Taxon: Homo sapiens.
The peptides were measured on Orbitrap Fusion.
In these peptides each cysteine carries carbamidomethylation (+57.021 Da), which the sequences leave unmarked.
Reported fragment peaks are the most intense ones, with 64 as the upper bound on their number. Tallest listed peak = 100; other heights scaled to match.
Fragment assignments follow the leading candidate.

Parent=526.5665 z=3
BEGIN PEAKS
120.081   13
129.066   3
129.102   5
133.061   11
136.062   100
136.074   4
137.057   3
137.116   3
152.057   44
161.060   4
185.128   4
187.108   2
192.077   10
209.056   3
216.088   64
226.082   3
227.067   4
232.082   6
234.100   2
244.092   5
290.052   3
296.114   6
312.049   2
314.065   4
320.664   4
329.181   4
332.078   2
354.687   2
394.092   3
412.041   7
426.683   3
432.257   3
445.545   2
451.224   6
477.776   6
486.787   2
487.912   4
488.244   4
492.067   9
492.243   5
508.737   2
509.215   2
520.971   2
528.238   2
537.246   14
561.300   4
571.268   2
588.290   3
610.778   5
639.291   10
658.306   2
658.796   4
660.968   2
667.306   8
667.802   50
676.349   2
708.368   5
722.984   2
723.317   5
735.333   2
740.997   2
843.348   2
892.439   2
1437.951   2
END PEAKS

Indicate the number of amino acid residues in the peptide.
It contains 14 residues.

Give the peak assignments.
Imm-F = 120.08 | Imm-Y = 136.07 | y1 = 185.13 | b2-H2O = 226.08 | b2-NH3 = 227.07 | b2 = 244.09 | y3 = 329.18 | y7++ = 451.22 | y4 = 492.24 | y8++ = 508.74 | y9-H2O++ = 528.24 | y9++ = 537.25 | y10++ = 610.78 | y11++ = 639.29 | y12-H2O++ = 658.80 | y12++ = 667.80 | y13-NH3++ = 723.32 | y6 = 735.33

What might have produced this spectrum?
DQGGFGDR[+10.0083]NEYGSR[+10.0083]
Confidence: secure, 99%

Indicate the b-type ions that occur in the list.
b2.

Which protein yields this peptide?
Far upstream element-binding protein 2 (KHSRP, Q92945), residues 307 to 320.